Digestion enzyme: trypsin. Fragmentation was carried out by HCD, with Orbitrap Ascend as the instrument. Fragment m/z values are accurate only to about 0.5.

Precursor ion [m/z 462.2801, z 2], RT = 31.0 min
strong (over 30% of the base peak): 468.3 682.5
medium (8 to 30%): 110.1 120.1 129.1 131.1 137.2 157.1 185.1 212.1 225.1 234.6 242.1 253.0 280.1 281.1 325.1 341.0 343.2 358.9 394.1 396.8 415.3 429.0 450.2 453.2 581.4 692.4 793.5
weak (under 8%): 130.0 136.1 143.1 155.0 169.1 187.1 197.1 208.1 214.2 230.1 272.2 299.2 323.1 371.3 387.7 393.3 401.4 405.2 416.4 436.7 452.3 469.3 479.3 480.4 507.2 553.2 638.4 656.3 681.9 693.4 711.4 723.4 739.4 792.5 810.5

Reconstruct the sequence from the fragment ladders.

Taking the precursor at m/z 462.2801 with its charge of 2+, we get a neutral mass of 922.546 Da.

y series, read from the C-terminus, beginning at water plus a proton (19.018):
y? 185.1: +166.1 = an unread stretch
y? 272.2: +87.1 = S
y? 371.3: +99.1 = V
y? 468.3: +97.0 = P
y? 581.4: +113.1 = L/I
y? 682.5: +101.1 = T
y? 810.5: +128.0 = K/Q
Subtracting the last y ion from MH+: 113.1 = L/I

Series: b; read from: N-terminus; start: a proton (1.007):
b2 242.1: +241.1 = a mass that would fit K/Q + L/I
b3 343.2: +101.1 = T
b? 739.4: +396.2 = an unread stretch
The whole peptide (MH+ - H2O) lies 166.1 above the last b ion, matching an unread stretch

So far the sequence reads L(K/Q)TLPVS{166.1}, with masses in place of the unread parts. Any L could be I.

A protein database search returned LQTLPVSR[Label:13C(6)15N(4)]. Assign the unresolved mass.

The gap of 166.1 is R[Label:13C(6)15N(4)], calculated 166.109.
Peptide mass: 922.548 Da (calculated).

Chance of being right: 99%
What each peak is:
y1 +R[Label:13C(6)15N(4)]	185.1
y2 +S	272.2
y3 +V	371.3
y4 +P	468.3
y4(2+)	234.6
y5 +L	581.4
y6 +T	682.5
y7 +Q	810.5
b2 +LQ	242.1
b3 +T	343.2
b7	739.4
y4-H2O	450.2
y7-H2O	792.5
y7-NH3	793.5
y7-H2O(2+)	396.8
b2-NH3	225.1
b3-H2O	325.1
a2	214.2
a7	711.4
precursor-H2O(2+)	453.2
y4 M+1	469.3